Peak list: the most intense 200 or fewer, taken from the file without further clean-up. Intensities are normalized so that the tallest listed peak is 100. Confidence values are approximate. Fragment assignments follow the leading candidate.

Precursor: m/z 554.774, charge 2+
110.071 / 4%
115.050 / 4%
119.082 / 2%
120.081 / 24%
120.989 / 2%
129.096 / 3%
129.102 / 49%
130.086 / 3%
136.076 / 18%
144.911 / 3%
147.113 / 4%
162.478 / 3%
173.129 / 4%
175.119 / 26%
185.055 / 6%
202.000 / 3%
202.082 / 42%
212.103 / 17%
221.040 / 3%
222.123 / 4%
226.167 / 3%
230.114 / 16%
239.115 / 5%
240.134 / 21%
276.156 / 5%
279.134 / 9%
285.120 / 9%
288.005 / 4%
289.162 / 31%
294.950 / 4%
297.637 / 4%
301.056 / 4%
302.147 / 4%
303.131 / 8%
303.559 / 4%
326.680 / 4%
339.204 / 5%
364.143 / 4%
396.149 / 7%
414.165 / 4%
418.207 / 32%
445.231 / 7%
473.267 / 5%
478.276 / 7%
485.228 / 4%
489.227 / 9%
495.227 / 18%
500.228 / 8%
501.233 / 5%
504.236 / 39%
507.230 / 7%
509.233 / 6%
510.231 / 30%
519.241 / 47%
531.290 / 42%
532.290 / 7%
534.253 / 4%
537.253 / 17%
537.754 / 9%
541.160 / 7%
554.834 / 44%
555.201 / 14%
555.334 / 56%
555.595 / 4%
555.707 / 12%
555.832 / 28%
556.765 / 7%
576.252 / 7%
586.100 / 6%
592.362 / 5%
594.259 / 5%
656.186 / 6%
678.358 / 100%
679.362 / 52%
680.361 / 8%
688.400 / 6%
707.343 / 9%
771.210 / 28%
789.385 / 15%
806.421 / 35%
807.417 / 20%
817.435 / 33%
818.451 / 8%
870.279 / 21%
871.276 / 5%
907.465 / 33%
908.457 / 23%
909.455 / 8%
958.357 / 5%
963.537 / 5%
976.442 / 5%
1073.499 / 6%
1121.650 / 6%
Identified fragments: {"175.119": "y1 +R", "289.162": "y2 +N", "418.207": "y3 +E", "531.290": "y4 +I", "678.358": "y5 +F", "806.421": "y6 +Q", "907.465": "y7 +T", "202.082": "b2 +SN", "303.131": "b3 +T", "789.385": "y6-NH3", "445.231": "y7-H2O^2", "185.055": "b2-NH3", "285.120": "b3-H2O", "414.165": "b4-NH3", "120.081": "imm. F", "532.290": "y4 M+1", "679.362": "y5 M+1", "680.361": "y5 M+2", "807.417": "y6 M+1"}
Plausible peptides: {"SNTQFIENR": "99%"}
PTMs: none
Molecular formula: C46H73N15O17
Calculated monoisotopic mass: 1107.5309 Da
Bonds covered: 7 of 8
Neutral mass: 1107.533 Da
Order not fixed by the main ion series: S1-N2

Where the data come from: Derived from Homo sapiens. Fragmentation used: HCD.